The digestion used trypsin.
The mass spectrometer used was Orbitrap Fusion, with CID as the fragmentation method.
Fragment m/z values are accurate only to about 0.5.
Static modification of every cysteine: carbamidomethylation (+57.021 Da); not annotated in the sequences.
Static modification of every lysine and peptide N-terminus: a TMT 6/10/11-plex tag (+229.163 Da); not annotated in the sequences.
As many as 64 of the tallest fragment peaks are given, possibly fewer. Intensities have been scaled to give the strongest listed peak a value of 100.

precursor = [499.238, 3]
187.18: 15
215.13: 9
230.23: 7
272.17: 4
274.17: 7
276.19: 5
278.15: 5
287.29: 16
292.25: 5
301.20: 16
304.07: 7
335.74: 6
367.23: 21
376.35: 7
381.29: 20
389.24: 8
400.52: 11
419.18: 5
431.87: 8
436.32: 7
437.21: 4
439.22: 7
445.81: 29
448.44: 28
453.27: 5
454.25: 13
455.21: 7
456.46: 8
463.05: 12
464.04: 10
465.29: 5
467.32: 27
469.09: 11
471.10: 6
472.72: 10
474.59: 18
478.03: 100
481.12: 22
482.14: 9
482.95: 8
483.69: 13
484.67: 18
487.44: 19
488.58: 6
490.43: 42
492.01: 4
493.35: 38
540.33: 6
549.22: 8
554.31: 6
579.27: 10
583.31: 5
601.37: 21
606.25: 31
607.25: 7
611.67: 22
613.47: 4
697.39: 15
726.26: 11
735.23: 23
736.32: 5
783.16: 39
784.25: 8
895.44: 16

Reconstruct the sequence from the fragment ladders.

Taking the precursor at m/z 499.238 with its charge of 3+, we get a neutral mass of 1494.692 Da.

y series, reading in from the C-terminus, initial value water plus a proton (19.018):
y2 276.19: +257.17 = perhaps A + W, or C(+57.02) + P, or E + Q, or R + T (order unknown)
y3 389.24: +113.05 = L/I
y4 549.22: +159.98 = C(+57.02)
y5 606.25: +57.03 = G
y6 735.23: +128.98 = E
y7 895.44: +160.21 = C(+57.02)
Remaining mass between the last y ion and MH+: 600.26 = a gap, left open

The b ladder begins at 1.007 (a proton) and is read from the N-terminus:
b1 367.23: +366.22 = H with the terminal +229.16
b2 454.25: +87.02 = S
b3 601.37: +147.12 = F

Partial sequence: HSFCEGCL(257.17 Da). Any L could be I.

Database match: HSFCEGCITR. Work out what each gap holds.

TR weighs 257.149, for the gap of 257.17.
The whole peptide comes to 1494.691 Da, against 1494.692 measured.

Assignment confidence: almost certain
Identified fragments:
- y2+ +TR, 276.19
- y3+ +I, 389.24
- y4+ +C, 549.22
- y5+ +G, 606.25
- y6+ +E, 735.23
- y7+ +C, 895.44
- y7++, 448.44
- b1+ +H, 367.23
- b2+ +S, 454.25
- b3+ +F, 601.37
- b3++, 301.20
- b4++ +C, 381.29
- b5++ +E, 445.81
- b6++ +G, 474.59
- b7++ +C, 554.31
- b2-H2O+, 436.32
- b3-H2O+, 583.31
- p-H2O+++, 493.35
- y5+ M+1, 607.25
- y6+ M+1, 736.32